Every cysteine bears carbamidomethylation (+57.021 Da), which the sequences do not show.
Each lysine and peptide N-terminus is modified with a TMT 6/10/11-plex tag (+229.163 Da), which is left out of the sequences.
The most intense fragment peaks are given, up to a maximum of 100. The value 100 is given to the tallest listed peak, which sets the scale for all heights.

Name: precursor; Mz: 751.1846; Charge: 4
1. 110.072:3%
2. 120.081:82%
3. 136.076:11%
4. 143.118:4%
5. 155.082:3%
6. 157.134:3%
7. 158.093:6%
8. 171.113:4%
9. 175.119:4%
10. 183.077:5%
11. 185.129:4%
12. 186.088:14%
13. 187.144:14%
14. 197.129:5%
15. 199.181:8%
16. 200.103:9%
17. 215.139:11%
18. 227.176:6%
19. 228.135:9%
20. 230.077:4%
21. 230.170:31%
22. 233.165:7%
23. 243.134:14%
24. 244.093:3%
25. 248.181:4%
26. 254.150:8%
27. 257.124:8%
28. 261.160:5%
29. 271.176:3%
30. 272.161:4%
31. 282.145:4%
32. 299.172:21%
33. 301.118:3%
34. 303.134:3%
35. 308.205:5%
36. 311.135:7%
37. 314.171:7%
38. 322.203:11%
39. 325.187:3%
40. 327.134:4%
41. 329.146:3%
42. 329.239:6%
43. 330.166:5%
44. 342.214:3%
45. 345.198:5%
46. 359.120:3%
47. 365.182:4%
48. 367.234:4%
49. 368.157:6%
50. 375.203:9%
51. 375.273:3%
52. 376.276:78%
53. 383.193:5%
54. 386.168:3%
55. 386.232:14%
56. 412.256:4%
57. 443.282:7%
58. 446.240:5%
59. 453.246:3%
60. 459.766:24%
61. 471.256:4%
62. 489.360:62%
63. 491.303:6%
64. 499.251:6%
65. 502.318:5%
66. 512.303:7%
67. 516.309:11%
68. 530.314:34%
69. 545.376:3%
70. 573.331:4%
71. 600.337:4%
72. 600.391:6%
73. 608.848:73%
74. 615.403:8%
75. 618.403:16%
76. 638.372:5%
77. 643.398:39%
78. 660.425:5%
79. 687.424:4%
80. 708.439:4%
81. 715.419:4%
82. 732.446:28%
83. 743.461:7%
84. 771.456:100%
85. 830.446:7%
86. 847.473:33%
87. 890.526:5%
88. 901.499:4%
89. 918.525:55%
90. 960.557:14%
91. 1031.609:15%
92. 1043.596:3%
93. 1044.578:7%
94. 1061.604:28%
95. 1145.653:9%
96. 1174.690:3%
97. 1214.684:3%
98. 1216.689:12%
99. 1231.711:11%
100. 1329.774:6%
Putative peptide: VNSLQFLNALLEAQGITLDNELK - secure, 99%
Chemical formula: C129[13C]8H227N31[15N]2O41 | Theoretical neutral mass: 3000.6901 Da | Precursor error: +6.4 ppm | Matched intensity: 78% | Bond coverage: 19 of 22 | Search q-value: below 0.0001 | From protein: SpoVT-AbrB domain-containing protein (Synpcc7942_2255, Q31KY4) | Location: 48-70 | Taxon: Synechococcus elongatus | Measured neutral mass: 3000.709 Da
Fragment annotation:
120.081 imm. F
143.118 int. GI-CO
157.134 int. AL-CO
158.093 int. NA-CO
171.113 int. GI
185.129 int. AL
186.088 int. NA
187.144 int. IT-CO
197.129 int. IT-H2O
199.181 int. LL-CO
200.103 int. AQ
215.139 int. IT
227.176 int. LL
228.135 int. LN
230.077 int. DN
230.170 tag ion
233.165 int. FL-CO
243.134 int. LE
244.093 int. NE
254.150 int. GIT-H2O
257.124 int. AQG
261.160 int. FL
272.161 int. GIT
299.172 int. LNA
311.135 int. EAQ-H2O
314.171 int. LEA
329.146 int. EAQ
329.239 b1
330.166 int. TLD
359.120 int. DNE
375.203 int. FLN
376.276 y1
386.168 int. EAQG
412.256 int. LNAL
443.282 b2
446.240 int. FLNA
489.360 y2
502.318 a3
512.303 b3-H2O
530.314 b3
600.391 y3-H2O
615.403 a4
618.403 y3
643.398 b4
715.419 y4-NH3
732.446 y4
743.461 a5
771.456 b5
830.446 y5-NH3
847.473 y5
890.526 a6
901.499 b6-NH3
918.525 b6
960.557 y6
1031.609 b7
1043.596 y7-H2O
1044.578 y7-NH3
1061.604 y7
1145.653 b8
1174.690 y8
1214.684 y9-NH3
1216.689 b9
1231.711 y9
1329.774 b10

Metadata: Taxonomy: Synechococcus elongatus PCC 7942 = FACHB-805. Sample conditions: strain: PCC 7942; method: TMT labelling, nanoLC-MS/MS Q Exactive HF-X, HCD DDA; mixed conditions: uninduced, 2 h induced, 4 h induced degron system (3 replicates each). Digestion enzyme: trypsin.